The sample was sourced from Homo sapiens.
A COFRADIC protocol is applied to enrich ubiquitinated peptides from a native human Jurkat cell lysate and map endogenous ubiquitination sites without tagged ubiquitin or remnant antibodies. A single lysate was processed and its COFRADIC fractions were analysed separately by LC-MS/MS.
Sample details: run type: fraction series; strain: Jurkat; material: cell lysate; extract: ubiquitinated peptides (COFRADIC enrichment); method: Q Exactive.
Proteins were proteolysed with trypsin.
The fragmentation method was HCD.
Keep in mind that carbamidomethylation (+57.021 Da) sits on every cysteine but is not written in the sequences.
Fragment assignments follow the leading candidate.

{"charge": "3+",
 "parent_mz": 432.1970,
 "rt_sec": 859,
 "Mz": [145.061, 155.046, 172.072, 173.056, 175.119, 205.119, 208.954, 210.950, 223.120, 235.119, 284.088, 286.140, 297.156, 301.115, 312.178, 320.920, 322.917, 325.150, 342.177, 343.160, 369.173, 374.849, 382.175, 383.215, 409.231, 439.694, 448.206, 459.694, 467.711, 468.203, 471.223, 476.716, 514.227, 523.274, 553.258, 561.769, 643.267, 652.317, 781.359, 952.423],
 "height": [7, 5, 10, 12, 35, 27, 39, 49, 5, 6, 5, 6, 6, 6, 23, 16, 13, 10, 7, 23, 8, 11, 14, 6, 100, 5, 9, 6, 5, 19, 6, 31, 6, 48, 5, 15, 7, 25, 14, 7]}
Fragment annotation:
* 175.119 = y1 +R
* 312.178 = y2 +H
* 409.231 = y3 +P
* 205.119 = y3²⁺
* 523.274 = y4 +N
* 652.317 = y5 +E
* 781.359 = y6 +E
* 448.206 = y7²⁺ +N
* 952.423 = y8 +G
* 476.716 = y8²⁺
* 343.160 = b3 +(ac)-GDK
* 514.227 = b5 +GN
* 643.267 = b6 +E
* 439.694 = y7-NH3²⁺
* 467.711 = y8-H2O²⁺
* 468.203 = y8-NH3²⁺
* 325.150 = b3-H2O
* 382.175 = b4-H2O
* 172.072 = internal GN
* 235.119 = internal PH
* 301.115 = internal GNE
Putative peptide: (ac)-GDKGNEENPHR
Conf.: 99%
Intensity explained: 65%
Bond coverage: 8 of 10
Neutral mass: 1293.569 Da
Stretches of unproven order: G1-K3